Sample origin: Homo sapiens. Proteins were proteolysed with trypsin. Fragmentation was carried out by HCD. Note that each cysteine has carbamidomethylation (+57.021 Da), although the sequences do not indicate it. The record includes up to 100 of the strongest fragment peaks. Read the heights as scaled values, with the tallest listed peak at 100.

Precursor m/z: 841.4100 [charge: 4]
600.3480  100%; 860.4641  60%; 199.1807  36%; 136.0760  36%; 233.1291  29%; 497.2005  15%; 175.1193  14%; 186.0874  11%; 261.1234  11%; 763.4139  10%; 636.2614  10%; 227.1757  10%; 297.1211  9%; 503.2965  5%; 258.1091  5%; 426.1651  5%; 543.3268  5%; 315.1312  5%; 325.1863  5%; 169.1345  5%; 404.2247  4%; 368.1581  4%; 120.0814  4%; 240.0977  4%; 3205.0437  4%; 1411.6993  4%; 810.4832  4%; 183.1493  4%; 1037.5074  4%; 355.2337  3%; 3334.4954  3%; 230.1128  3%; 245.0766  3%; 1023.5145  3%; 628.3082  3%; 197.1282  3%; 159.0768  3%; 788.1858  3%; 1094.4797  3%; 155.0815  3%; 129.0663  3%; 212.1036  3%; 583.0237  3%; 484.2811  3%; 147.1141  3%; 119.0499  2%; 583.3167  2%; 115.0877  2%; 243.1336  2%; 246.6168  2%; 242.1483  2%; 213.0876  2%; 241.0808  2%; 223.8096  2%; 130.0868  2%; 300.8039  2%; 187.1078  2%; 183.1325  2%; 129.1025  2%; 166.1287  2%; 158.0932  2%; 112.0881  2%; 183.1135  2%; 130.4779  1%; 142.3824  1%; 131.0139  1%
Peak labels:
m/z 175.12: y1
m/z 404.22: y3
m/z 503.30: y4
m/z 600.35: y5
m/z 763.41: y6
m/z 860.46: y7
m/z 1023.51: y8
m/z 1411.70: y12
m/z 158.09: y1-NH3
m/z 583.32: y5-NH3
m/z 169.13: internal PV-CO
m/z 186.09: internal GQ
m/z 197.13: internal PV
m/z 199.18: internal LL-CO
m/z 212.10: internal QT-H2O
m/z 227.18: internal LL
m/z 230.11: internal QT
m/z 233.13: internal YP-CO
m/z 240.10: internal QE-H2O
m/z 242.15: internal LQ
m/z 243.13: internal LE
m/z 258.11: internal QE
m/z 261.12: internal YP
m/z 297.12: internal QEG-H2O
m/z 315.13: internal QEG
m/z 325.19: internal PVQ
m/z 355.23: internal LLQ
m/z 368.16: internal GFY
m/z 484.28: internal LLQE
m/z 112.09: immonium R-NH3
m/z 120.08: immonium F
m/z 136.08: immonium Y
Possible peptides: {"[Carbamyl]-GGSFRLLQEGQALEYVCPSGFYPYPVQTR": 0.90}
Theoretical neutral mass: 3361.6190 Da | Mass error: -2.4 ppm | Cleavages seen: 8 of 28 | Measured neutral mass: 3361.611 Da | Residues whose order the peaks leave open: G1-C17, P18-F21, Q27-T28